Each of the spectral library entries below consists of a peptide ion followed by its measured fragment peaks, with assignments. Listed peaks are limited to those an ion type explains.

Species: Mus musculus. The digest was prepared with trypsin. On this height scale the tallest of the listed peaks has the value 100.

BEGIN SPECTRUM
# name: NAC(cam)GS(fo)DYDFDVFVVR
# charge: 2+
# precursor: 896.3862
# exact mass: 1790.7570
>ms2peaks
120.081/39 (immonium F)
133.043/100 (immonium C(cam))
136.076/71 (immonium Y)
158.092/59 (a2)
175.119/56 (y1)
186.087/42 (b2)
218.059/21 (int. C(cam)G)
274.187/28 (y2)
346.118/40 (b3)
373.256/30 (y3)
448.111/21 (int. C(cam)GS(fo)D)
520.325/42 (y4)
619.392/68 (y5)
734.420/41 (y6)
881.486/65 (y7)
996.516/71 (y8)
1159.580/39 (y9)
1274.604/19 (y10)
1389.637/16 (y11)
1446.653/52 (y12)
1606.693/14 (y13)
END SPECTRUM
Confidence in the match: high

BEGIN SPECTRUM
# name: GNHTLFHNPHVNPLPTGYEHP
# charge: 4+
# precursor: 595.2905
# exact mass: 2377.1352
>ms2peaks
110.072/34 (immonium H)
116.071/10 (y1)
120.081/11 (immonium F)
136.076/11 (immonium Y)
215.139/24 (int. TL)
235.119/18 (y2-H2O)
253.129/14 (y2)
400.683/9 (y7^2+)
448.232/11 (int. NPHV)
456.889/78 (b12^3+)
461.220/7 (b8^2+)
489.242/24 (b13^3+)
548.235/12 (int. PTGYE)
578.274/35 (b10^2+)
602.255/8 (y5)
627.810/17 (b11^2+)
675.824/10 (b12-H2O^2+)
676.321/16 (b12-NH3^2+)
684.831/100 (b12^2+)
703.303/19 (y6)
800.356/57 (y7)
END SPECTRUM
Confidence in the match: very high

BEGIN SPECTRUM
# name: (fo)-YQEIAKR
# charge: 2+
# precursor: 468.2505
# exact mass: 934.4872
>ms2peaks
101.071/15 (immonium Q)
136.076/46 (immonium Y)
164.070/45 (a1)
175.119/46 (y1)
192.065/21 (b1)
258.108/5 (int. QE)
292.129/13 (a2)
299.686/9 (y5-H2O^2+)
303.213/14 (y2)
320.124/50 (b2)
363.717/11 (y6-H2O^2+)
364.208/27 (y6-NH3^2+)
374.251/62 (y3)
431.157/5 (b3-H2O)
449.166/16 (b3)
459.246/19 (parent-H2O^2+)
459.740/20 (parent-NH3^2+)
487.335/67 (y4)
598.366/10 (y5-H2O)
616.376/100 (y5)
727.408/25 (y6-NH3)
END SPECTRUM
Confidence in the match: high